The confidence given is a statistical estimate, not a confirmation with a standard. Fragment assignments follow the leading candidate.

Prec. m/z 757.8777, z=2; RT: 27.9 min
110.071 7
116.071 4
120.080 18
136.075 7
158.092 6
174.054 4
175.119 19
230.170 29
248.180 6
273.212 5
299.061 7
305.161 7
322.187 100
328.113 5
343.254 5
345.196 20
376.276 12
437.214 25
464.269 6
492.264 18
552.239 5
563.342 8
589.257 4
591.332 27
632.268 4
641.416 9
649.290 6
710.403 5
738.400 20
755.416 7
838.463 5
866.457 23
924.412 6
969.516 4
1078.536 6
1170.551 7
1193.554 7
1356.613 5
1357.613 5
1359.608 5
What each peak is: 175.119: y1 +R, 322.187: y2 +F, 437.214: y3 +D, 552.239: y4 +N[Deamidated], 649.290: y5 +P, 924.412: y7 +FQ, 1170.551: y9 +FV, 345.196: b1 +[TMT6plex]-D, 492.264: b2 +F, 591.332: b3 +V, 738.400: b4 +F, 866.457: b5 +Q, 1078.536: b7 +PN[Deamidated], 1193.554: b8 +D, 158.092: y1-17, 305.161: y2-17, 632.268: y5-17, 464.269: a2, 563.342: a3, 710.403: a4, 838.463: a5, 328.113: int PN[Deamidated]D, 120.080: F immonium, 230.170: cleaved tag
Peptide call: [TMT6plex]-DFVFQPN[Deamidated]DFR
Certainty: 0.99
Mods: a TMT 6/10/11-plex tag on the N-terminus and deamidation on N7; Chemical formula: C68[13C]4H100N15[15N]O20; Monoisotopic mass: 1513.7404 Da; Error: +0.3 ppm; Backbone bonds with an ion: 9 of 9; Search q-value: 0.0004; Source protein: Collagen alpha-3(VI) chain (COL6A3, P15989); Location: 599-608; Species: Gallus gallus; Stretches of unproven order: none

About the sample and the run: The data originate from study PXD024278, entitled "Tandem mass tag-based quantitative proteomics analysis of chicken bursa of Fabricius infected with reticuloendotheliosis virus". Material from Gallus gallus was analysed. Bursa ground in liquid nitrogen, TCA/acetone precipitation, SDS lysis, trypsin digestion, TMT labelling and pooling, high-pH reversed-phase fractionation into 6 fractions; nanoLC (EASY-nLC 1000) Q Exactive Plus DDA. The sample: strain: specific-pathogen-free chicken; material: bursa of Fabricius; fraction: 5. The peptides result from digestion with trypsin. Run on Q Exactive Plus, fragmented with HCD.